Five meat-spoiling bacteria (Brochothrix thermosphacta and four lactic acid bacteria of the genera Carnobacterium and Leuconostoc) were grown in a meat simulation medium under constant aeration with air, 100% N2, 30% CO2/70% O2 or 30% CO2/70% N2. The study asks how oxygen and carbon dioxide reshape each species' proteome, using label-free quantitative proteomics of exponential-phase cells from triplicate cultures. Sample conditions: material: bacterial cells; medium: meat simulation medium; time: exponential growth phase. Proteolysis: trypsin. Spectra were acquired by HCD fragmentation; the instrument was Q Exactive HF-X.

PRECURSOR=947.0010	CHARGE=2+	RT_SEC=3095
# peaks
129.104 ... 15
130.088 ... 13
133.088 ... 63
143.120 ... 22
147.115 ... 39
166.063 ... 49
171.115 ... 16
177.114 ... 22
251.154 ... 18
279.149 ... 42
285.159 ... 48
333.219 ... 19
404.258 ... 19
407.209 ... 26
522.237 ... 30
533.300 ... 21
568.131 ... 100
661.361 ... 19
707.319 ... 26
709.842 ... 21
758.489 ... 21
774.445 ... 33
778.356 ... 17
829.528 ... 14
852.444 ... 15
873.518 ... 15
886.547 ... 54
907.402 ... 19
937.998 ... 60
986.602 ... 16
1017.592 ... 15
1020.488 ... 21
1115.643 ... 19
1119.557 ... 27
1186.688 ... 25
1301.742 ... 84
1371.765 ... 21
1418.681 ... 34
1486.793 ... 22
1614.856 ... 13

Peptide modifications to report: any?
Yes. What should be reported: formylation on the N-terminus.

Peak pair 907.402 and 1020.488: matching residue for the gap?
The observed gap, 113.086, agrees with the residue mass of leucine or isoleucine (L/I), 113.084.

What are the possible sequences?
[Formyl]-HLQDGQAELVLQEASVK, 0.85

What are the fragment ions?
y1-18 (129.104) | y1-17 (130.088) | y1 (147.115) | b1 (166.063) | a2 (251.154) | b2 (279.149) | y3 (333.219) | y4 (404.258) | b3 (407.209) | b4 (522.237) | y5 (533.300) | y6 (661.361) | b6 (707.319) | y7 (774.445) | b7 (778.356) | y8 (873.518) | b8 (907.402) | precursor-18^2 (937.998) | y9 (986.602) | b9 (1020.488) | y10 (1115.643) | b10 (1119.557) | y11 (1186.688) | y13 (1371.765) | y14 (1486.793) | y15 (1614.856)

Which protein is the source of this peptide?
Trigger factor (tig, A0AB35FYB7, Leuconostoc gelidum), residues 145 to 161; number of other genes with the same peptide: 1.

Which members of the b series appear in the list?
b1, b2, b3, b4, b6, b7, b8, b9 and b10.